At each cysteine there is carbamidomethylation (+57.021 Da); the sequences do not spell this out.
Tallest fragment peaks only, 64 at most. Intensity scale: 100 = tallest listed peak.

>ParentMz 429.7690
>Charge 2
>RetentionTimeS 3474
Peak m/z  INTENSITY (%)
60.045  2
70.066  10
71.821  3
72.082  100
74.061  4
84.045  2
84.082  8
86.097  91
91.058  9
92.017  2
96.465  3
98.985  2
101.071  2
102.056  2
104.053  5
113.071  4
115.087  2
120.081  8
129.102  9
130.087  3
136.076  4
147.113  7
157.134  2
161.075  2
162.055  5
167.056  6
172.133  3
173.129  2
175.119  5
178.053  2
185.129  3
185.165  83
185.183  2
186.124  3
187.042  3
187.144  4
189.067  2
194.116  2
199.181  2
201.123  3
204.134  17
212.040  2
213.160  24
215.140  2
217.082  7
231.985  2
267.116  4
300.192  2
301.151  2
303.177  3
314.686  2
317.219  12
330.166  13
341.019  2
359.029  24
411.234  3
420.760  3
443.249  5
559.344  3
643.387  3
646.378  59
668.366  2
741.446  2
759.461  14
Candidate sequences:
1. VLSEIIGK - firm, 99%
Explained intensity: 77%
Backbone bonds with an ion: 6 of 7
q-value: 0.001
Stretches of unproven order: E4-I5
Fragment assignments: {"60.05": "S immonium", "72.08": "V immonium", "84.05": "E-H2O immonium", "84.08": "K-NH3 immonium", "86.10": "L/I immonium", "102.06": "E immonium", "129.10": "y1-H2O", "130.09": "y1-NH3", "147.11": "y1", "173.13": "internal LS-CO", "185.17": "a2", "186.12": "y2-H2O", "201.12": "internal LS", "204.13": "y2", "213.16": "b2", "217.08": "internal SE", "300.19": "b3", "314.69": "y6-H2O^2", "317.22": "y3", "330.17": "internal LSE", "420.76": "parent-H2O^2", "443.25": "internal LSEI", "559.34": "y5", "646.38": "y6", "741.45": "y7-H2O", "759.46": "y7"}

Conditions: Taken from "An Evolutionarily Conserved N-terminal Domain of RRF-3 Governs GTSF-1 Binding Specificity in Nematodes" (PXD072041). Organisms in this study: Caenorhabditis briggsae and Pristionchus pacificus. Gravid adult lysate immunoprecipitation; short SDS-PAGE run, in-gel trypsin digestion, StageTip desalting; nano-LC C18 94 min gradient on Q Exactive Plus, top 10 data-dependent acquisition, label-free quantification with MaxQuant. Sample conditions: material: whole animals (gravid adults); genotype: wild type; treatment: IgG control (rabbit IgG); time: adult; extract: immunoprecipitation. Protease for the digest: trypsin. Spectra from Q Exactive Plus, fragmentation method HCD.